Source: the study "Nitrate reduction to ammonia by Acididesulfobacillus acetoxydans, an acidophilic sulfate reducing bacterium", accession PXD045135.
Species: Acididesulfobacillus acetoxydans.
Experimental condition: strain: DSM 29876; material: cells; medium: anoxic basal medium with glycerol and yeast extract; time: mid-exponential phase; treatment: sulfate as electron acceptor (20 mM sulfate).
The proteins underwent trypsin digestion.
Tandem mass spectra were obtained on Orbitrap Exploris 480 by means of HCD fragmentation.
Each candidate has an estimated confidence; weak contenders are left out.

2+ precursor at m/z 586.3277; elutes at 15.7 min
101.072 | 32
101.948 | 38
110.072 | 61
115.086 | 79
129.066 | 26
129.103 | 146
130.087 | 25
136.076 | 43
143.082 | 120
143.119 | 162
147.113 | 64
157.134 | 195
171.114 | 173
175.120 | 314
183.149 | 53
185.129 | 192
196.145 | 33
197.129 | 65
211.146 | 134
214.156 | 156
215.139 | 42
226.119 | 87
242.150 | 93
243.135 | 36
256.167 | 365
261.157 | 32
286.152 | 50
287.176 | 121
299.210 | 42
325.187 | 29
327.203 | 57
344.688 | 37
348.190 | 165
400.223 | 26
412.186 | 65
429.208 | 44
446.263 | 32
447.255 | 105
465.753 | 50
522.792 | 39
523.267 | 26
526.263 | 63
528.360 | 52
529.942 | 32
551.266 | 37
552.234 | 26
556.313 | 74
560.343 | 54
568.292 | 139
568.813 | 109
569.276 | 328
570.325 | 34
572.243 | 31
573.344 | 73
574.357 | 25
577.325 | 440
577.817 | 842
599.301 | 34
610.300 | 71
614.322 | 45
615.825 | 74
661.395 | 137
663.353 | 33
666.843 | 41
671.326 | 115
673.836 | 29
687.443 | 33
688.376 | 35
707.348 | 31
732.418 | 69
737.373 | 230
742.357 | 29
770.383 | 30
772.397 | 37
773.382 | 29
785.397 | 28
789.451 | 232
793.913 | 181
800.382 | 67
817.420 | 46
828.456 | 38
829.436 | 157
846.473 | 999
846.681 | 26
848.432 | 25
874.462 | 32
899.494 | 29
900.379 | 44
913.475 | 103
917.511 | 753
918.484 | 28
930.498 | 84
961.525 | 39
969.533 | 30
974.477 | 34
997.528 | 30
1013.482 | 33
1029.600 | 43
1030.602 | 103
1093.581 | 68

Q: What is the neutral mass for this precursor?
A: 1170.641 Da. Working: subtract the proton mass 1.00728 from the m/z, then multiply by 2.

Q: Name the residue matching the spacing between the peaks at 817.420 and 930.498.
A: gap=113.078; residue=leucine or isoleucine (L/I); residue mass=113.084

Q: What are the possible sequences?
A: QILEDIRER
Confidence: probable, 95%
Not ruled out: none in contention

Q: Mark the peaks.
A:
* 101.072 = a1
* 175.120 = y1
* 214.156 = a2
* 242.150 = b2
* 286.152 = y2-18
* 287.176 = y4^2
* 344.688 = y5^2
* 465.753 = y7^2
* 556.313 = y4-17
* 573.344 = y4
* 577.325 = precursor-18^2
* 577.817 = precursor-17^2
* 599.301 = b5
* 688.376 = y5
* 800.382 = y6-17
* 817.420 = y6
* 913.475 = y7-17
* 930.498 = y7
* 997.528 = b8
Looks chimeric with: AALAGGATLVSGGK (2+, m/z 586.84): b2 143.082, y1 147.113, b3 256.167, y3 261.157, b4 327.203, y5 447.255, y6 560.343, b12 969.533